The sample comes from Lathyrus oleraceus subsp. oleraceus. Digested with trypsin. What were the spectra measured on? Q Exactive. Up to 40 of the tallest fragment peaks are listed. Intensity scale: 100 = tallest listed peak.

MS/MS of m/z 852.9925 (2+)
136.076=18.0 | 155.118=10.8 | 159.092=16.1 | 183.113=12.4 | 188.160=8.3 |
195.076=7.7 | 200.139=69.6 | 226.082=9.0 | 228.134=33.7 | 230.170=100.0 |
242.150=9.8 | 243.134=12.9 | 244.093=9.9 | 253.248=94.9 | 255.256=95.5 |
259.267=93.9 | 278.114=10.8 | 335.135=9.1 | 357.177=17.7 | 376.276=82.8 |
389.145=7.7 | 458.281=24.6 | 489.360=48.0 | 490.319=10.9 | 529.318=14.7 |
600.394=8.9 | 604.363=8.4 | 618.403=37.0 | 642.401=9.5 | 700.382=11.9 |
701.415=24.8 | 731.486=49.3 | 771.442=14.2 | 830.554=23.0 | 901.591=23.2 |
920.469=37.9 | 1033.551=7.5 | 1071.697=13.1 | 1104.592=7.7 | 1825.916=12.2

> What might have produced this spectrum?
1. NIENYGLAVLEIK[TMT6plex] - 99%

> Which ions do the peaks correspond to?
136.08 is imm Y; 200.14 is a2+; 228.13 is b2+; 230.17 is tag ion; 242.15 is internal-GLA; 335.14 is internal-NYG; 357.18 is b3+; 376.28 is y1+; 489.36 is y2+; 600.39 is y3-H2O+; 618.40 is y3+; 731.49 is y4+; 830.55 is y5+; 901.59 is y6+; 1071.70 is y8+

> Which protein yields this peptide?
p54 protein (p54, O49927, Pisum sativum), residues 124 to 136.

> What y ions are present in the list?
y1, y2, y3, y4, y5, y6 and y8.